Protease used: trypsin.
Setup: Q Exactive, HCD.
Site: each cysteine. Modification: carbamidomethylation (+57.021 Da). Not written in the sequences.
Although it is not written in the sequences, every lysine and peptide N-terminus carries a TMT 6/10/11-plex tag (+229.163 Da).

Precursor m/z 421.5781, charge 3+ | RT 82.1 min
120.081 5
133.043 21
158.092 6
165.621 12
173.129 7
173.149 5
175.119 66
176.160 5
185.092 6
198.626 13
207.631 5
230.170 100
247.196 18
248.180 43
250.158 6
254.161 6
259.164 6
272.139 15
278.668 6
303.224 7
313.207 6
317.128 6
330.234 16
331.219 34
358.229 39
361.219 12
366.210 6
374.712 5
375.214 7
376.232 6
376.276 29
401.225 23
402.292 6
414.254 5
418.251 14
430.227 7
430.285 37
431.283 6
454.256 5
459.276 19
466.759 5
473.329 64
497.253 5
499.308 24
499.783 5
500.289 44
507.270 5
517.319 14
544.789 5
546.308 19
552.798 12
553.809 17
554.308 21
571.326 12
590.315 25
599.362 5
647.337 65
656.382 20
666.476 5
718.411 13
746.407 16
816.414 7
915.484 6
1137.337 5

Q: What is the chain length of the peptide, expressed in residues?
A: The peptide has 9 residues.

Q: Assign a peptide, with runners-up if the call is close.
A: TVCGVVSRR (99%)

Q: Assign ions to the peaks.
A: 133.04: immonium C(cam), 158.09: y1-NH3, 175.12: y1, 230.17: intact tag, 250.16: y4-H2O²⁺, 259.16: y4²⁺, 303.22: a1, 313.21: y2-H2O, 317.13: internal VCG, 331.22: b1, 401.23: y3-NH3, 402.29: a2, 418.25: y3, 430.29: b2, 466.76: y8²⁺, 499.31: y4-H2O, 500.29: y4-NH3, 517.32: y4, 590.32: b3, 599.36: y5-NH3, 647.34: b4, 656.38: y6-NH3, 718.41: a5, 746.41: b5, 816.41: y7-NH3, 915.48: y8-NH3

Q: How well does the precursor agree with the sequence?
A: The expected m/z is 421.5782, making the error -0.2 ppm.

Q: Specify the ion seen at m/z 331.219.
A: Ion: b1. m/z: 331.219. Corresponds to the first residue (T), charge 1+.

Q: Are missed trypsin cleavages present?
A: Cleavage did not occur after R8; the total is 1.

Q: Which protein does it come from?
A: Hexokinase-1 (HK1, P19367), residues 821 to 829.